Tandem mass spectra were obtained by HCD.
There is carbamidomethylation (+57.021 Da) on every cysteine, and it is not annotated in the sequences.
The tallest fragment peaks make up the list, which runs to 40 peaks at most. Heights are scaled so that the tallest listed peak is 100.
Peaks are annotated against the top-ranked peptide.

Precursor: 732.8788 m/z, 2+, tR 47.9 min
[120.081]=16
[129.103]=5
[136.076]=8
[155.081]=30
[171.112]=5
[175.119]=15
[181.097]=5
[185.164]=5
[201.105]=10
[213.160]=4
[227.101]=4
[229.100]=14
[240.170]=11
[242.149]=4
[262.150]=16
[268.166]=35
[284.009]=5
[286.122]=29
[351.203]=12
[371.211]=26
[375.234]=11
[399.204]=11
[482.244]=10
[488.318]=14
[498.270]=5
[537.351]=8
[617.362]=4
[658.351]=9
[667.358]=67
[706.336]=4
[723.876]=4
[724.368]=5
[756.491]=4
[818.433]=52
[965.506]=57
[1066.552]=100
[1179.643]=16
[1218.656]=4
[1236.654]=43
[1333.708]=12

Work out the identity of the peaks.
y1 (175.119), y2 (262.150), y3 (375.234), y4 (488.318), y5 (617.362), y7 (818.433), y8 (965.506), y9 (1066.552), y10 (1179.643), y11 (1236.654), y12 (1333.708), y12^2+ (667.358), b2 (229.100), b3 (286.122), b4 (399.204), y11-H2O (1218.656), y12-H2O^2+ (658.351), b5-H2O (482.244), a2 (201.105), a4 (371.211), prec-H2O^2+ (723.876), prec-NH3^2+ (724.368), int. PG (155.081), int. GL (171.112), int. PGL (268.166), imm(F) (120.081)

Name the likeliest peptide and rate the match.
1. MPGLTFSNELISR (confident)

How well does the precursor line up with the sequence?
By calculation the m/z is 732.8794, which means an error of -0.8 ppm.

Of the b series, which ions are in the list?
b2, b3 and b4.